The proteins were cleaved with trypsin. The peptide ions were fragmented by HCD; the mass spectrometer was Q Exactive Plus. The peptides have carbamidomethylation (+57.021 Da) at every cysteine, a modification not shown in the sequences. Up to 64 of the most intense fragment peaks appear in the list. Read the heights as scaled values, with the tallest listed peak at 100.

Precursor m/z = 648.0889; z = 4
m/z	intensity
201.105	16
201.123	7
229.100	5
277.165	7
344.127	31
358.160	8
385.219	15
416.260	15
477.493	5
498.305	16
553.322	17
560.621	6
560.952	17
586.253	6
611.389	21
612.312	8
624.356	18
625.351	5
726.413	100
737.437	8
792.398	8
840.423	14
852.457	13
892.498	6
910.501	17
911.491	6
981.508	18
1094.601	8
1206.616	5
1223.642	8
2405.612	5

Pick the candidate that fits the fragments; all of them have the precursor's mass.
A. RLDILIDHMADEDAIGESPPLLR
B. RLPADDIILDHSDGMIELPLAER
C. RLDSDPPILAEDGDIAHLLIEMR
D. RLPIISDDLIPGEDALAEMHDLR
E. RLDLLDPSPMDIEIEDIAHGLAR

Best fit: E
Per candidate, the matched b and y ions number 3 for A, 0 for B, 1 for C, 3 for D and 17 for E.

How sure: 99%
Peak labels: 416.260 y4; 553.322 y5; 277.165 y5 2+; 624.356 y6; 737.437 y7; 852.457 y8; 981.508 y9; 1094.601 y10; 1223.642 y11; 612.312 y11 2+; 840.423 y15 2+; 560.621 y15 3+; 385.219 b3; 498.305 b4; 611.389 b5; 726.413 b6; 910.501 b8; 1206.616 y11-NH3; 892.498 b8-H2O; 201.105 PM-CO internal; 229.100 PM internal; 344.127 PMD internal; 358.160 DIE internal; 586.253 PMDIE internal